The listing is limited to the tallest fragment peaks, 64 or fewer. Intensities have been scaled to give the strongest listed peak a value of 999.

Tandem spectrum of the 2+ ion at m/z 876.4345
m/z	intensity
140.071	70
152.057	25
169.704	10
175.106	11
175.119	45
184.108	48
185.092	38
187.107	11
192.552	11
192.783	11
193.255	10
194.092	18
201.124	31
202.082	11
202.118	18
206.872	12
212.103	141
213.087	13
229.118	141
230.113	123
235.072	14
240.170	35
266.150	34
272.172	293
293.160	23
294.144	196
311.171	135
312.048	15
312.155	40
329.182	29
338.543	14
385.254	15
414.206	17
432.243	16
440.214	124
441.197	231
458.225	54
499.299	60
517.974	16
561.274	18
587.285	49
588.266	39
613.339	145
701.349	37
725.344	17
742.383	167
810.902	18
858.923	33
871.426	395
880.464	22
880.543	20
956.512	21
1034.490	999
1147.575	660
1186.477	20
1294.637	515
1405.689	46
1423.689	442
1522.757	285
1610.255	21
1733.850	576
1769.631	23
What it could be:
1. QTVEFLYEENGGIPR: confident, 99%
Mods: none | Calculated monoisotopic mass: 1750.8526 Da | Precursor mass error: +1.0 ppm | From protein: HECT domain E3 ubiquitin protein ligase 4 (Hectd4, E9Q2E4) | Position in protein: 2719-2733 | Protein's organism: Mus musculus
Interpreted peaks:
175.119 y1
272.172 y2
385.254 y3
499.299 y5
613.339 y6
742.383 y7
871.426 y8
1034.490 y9
1147.575 y10
1294.637 y11
1423.689 y12
1522.757 y13
230.113 b2
329.182 b3
458.225 b4
212.103 b2-H2O
213.087 b2-NH3
311.171 b3-H2O
312.155 b3-NH3
440.214 b4-H2O
441.197 b4-NH3
587.285 b5-H2O
588.266 b5-NH3
701.349 b6-NH3
202.118 a2
201.124 internal-TV
229.118 internal-VE

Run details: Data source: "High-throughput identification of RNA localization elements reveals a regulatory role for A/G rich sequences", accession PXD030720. Sample organism: Mus musculus. Experimental condition: material: RNA pull-down eluate from differentiated neuronal cell lysate; extract: desthiobiotinylated RNA affinity purification. The sample was digested using trypsin. The instrument was Q Exactive HF. These are deconvoluted peaks, so an ion of higher charge, the precursor included, can appear at its 1+ m/z.